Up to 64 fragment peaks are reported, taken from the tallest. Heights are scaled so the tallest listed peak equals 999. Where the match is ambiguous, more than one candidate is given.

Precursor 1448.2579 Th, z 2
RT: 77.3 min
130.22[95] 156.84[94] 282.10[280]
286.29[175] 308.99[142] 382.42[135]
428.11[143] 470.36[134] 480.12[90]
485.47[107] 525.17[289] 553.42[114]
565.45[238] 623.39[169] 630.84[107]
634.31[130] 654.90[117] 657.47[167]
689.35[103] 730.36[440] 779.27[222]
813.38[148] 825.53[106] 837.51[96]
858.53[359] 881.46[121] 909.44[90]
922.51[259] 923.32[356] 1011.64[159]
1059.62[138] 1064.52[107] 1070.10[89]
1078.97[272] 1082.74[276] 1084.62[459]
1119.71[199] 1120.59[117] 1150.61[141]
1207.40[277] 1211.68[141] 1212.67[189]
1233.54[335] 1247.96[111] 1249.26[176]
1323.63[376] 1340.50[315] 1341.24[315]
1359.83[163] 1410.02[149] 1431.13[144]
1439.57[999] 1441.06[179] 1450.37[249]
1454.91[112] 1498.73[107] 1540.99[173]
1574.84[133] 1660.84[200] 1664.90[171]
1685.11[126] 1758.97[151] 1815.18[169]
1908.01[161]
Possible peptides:
- LGLDVVVQEEEWGTGAKPEKIEEALR: 90%
Modified residues: none
Elemental formula: C128H207N33O43
Calculated monoisotopic mass: 2894.5026 Da
Error: -0.5 ppm
Bonds covered: 10 of 25
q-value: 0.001
Precursor neutral mass: 2894.501 Da
Fragment ions:
a5 or y4-18 470.36
b5-18 480.12
y6 730.36
y7 858.53
b10-18 1064.52
b10 1082.74
y9 1084.62
b11 1211.68
y10 1212.67
y22(2+) 1249.26
y12 1340.50
precursor-18(2+) 1439.57
b13 1454.91
y14 1498.73
y15 1685.11

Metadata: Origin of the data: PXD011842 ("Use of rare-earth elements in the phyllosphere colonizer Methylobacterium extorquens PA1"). Taxon: Methylorubrum extorquens PA1. The sample: strain: PA1; material: bacterial cells. Proteins were proteolysed with trypsin. Spectra were recorded on Orbitrap Fusion using HCD fragmentation. Fragments were measured at unit resolution, so match them within 0.5 m/z.